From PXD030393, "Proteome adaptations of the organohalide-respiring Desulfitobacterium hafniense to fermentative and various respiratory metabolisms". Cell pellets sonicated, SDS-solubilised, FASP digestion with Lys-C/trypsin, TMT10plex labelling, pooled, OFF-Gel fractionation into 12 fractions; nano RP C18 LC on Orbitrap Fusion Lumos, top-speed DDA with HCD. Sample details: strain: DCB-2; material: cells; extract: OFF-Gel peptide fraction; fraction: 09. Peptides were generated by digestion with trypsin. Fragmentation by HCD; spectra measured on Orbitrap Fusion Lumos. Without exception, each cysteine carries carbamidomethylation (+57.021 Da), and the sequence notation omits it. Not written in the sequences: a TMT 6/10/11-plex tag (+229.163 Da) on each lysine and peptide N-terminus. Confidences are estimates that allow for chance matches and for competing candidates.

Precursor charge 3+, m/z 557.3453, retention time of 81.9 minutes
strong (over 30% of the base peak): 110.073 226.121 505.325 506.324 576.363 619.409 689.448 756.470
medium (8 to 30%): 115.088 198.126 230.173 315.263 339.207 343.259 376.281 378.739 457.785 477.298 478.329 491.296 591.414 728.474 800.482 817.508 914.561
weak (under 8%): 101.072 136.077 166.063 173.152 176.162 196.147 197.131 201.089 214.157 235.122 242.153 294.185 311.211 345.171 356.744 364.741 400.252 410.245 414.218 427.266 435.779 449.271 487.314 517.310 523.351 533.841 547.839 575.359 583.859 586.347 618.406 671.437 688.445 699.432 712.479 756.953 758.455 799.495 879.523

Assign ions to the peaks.
ion	m/z
y1	376.28
y2	505.33
y3	576.36
y4	689.45
y5	817.51
y6	914.56
y6++	457.79
b1	343.26
b2	506.32
b3	619.41
b4	756.47
b4++	378.74
b5++	427.27
b6++	491.30
b7++	547.84
y2-H2O	487.31
y4-H2O	671.44
y5-H2O	799.50
y5-NH3	800.48
y5-H2O++	400.25
y6-NH3++	449.27
y7-H2O++	517.31
a1	315.26
a2	478.33
a3	591.41
a4	728.47
int. PQ-CO	198.13
int. AE	201.09
int. QL-CO	214.16
int. PQ	226.12
int. HP	235.12
int. QL	242.15
int. PQL	339.21
int. PQLA	410.25
int. YIH	414.22
imm(Q)	101.07
imm(H)	110.07
imm(Y)	136.08
cleaved tag	230.17

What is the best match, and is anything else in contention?
LYIHPQLAEK
Reliability: 99%
Alternative assignments: none found

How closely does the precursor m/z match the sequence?
Compared with the calculated m/z (557.3396), the error amounts to +10.3 ppm.

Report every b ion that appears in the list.
b1, b2, b3, b4, b5, b6 and b7.

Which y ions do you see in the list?
y1, y2, y3, y4, y5 and y6.